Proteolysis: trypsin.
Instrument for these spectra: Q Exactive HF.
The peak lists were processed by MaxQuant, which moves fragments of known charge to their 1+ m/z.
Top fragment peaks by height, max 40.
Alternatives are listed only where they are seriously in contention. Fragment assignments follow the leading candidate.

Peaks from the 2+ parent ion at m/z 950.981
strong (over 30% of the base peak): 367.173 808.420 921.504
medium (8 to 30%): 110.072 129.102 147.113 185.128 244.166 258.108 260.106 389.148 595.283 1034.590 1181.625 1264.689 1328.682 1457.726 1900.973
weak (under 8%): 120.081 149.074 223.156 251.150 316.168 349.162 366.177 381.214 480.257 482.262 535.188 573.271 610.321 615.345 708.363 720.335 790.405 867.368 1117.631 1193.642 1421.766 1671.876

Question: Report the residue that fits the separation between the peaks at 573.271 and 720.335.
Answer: The match is phenylalanine (F): gap 147.064, residue mass 147.068.

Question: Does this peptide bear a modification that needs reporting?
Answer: Yes, list oxidation on M7.

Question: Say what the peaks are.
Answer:
y1 147.113
y3 381.214
y4 482.262
y6 610.321
y8 808.420
y9 921.504
y10 1034.590
y11 1181.625
y12 1328.682
y13 1457.726
b2 185.128
b3 316.168
b5 573.271
b6 720.335
b7 867.368
y1-H2O 129.102
y8-H2O 790.405
y11-CH4SO 1117.631
y12-CH4SO 1264.689
internal-QE 258.108
internal-MQ 260.106
internal-MQE 389.148
Imm-F 120.081

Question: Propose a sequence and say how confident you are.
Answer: LAMQEFM[+15.9949]ILPTGATSFK
Confidence: almost certain

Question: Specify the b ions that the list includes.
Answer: b2, b3, b5, b6 and b7.

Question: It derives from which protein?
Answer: phosphopyruvate hydratase (LOC100837902, I1I3D1), residues 169 to 185.

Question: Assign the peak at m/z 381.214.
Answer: For m/z 381.214, the assignment is y3: the last 3 residues (SFK), charge 1+.

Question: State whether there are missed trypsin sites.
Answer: None present.